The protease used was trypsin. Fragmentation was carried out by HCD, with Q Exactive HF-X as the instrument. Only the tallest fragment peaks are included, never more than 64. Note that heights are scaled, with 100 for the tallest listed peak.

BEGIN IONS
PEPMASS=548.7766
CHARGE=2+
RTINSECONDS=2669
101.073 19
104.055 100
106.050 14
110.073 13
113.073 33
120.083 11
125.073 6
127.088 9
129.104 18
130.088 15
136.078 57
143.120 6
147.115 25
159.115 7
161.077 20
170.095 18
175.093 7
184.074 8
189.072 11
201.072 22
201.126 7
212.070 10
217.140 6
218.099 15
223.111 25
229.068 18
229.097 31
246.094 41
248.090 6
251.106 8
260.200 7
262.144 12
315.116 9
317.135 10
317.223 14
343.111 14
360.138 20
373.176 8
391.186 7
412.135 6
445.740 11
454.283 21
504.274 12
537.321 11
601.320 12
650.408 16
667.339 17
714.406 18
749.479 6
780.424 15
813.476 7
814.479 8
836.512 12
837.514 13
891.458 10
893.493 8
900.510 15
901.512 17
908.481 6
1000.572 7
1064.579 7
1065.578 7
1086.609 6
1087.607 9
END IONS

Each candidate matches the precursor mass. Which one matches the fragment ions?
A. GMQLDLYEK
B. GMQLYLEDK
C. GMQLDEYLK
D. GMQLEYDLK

Chosen: B (GMQLYLEDK).

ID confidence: 99%
Peak labels:
104.055	immonium M
136.078	immonium Y
147.115	y1
161.077	a2
101.073	immonium Q
129.104	y1-H2O
667.339	y5
130.088	y1-NH3
780.424	y6
262.144	y2
504.274	y4
189.072	b2
445.740	y7-H2O++
891.458	y7-NH3
317.135	b3
373.176	y3-H2O
391.186	y3
908.481	y7